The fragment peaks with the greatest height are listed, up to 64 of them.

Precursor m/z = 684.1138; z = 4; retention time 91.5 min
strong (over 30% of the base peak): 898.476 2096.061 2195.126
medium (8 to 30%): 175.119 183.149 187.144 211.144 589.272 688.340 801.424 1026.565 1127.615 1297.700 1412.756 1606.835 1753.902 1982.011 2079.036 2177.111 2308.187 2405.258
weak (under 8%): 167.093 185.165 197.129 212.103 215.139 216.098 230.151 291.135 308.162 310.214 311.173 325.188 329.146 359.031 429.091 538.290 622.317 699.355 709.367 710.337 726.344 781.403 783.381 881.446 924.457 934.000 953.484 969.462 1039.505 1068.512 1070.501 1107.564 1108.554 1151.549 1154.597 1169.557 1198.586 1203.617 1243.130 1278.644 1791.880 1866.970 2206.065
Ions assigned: 175.12: y1; 589.27: y5; 688.34: y6; 801.42: y7; 898.48: y8; 1026.57: y9; 1412.76: y13; 1753.90: y15; 1866.97: y16; 934.00: y16(2+); 1982.01: y17; 2096.06: y18; 699.36: y18(3+); 2195.13: y19; 2308.19: y20; 1154.60: y20(2+); 2405.26: y21; 215.14: b2; 1127.62: b10; 1606.84: b14; 881.45: y8-NH3; 2079.04: y18-NH3; 2177.11: y19-H2O; 197.13: b2-H2O; 311.17: b3-H2O; 187.14: a2; 183.15: int PI-CO; 211.14: int PI; 212.10: int NP; 216.10: int TN; 230.15: int TK; 310.21: int PIV; 325.19: int NPI; 329.15: int VND
Leading candidate: ITNPIVNDLFH[Carbamidomethyl]DGLTKPLVNNADR (0.75)

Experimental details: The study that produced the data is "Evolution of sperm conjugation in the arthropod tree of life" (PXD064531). Digested with trypsin. For these measurements the instrument was Orbitrap Fusion Lumos.